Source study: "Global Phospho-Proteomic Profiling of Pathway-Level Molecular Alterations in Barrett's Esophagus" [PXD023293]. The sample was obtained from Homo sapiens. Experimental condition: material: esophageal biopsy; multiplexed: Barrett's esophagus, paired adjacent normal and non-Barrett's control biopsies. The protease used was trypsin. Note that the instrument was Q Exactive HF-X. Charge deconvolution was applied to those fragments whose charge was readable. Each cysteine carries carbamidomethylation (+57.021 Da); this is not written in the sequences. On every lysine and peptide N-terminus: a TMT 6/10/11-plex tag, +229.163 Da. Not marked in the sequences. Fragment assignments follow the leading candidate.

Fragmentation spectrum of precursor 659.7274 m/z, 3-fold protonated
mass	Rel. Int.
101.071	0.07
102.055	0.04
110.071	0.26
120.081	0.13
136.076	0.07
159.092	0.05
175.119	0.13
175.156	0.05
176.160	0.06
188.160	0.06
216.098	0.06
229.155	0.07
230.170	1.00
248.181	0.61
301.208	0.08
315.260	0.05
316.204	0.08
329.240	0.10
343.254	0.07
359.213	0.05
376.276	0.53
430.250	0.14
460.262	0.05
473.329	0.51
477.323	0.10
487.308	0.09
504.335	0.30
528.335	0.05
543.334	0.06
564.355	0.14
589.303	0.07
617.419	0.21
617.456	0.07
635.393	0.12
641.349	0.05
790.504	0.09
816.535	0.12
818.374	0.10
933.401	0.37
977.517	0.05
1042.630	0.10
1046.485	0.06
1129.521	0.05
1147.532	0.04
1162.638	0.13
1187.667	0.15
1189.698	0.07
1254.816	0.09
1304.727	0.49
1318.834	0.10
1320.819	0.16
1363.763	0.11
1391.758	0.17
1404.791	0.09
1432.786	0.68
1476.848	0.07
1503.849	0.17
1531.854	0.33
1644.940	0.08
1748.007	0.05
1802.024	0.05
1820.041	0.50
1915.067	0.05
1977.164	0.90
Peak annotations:
y_1 +K	376.276
y_2 +P	473.329
y_5 +GFI	790.504
b_1 +A	301.208
b_2 +E	430.250
b_3 +L	543.334
b_7	1187.667
b_9 +GF	1391.758
a_9	1363.763
prec	1977.164
immonium E	102.055
immonium F	120.081
cleaved tag	230.170
Ranking:
#1 AELN(+0.98)GKDGFIPK, probability 95%
Formula: C82[13C]12H152N17[15N]3O25
Calculated monoisotopic mass: 1976.1551 Da
Share of listed intensity explained: 36%
Cleavages seen: 7 of 11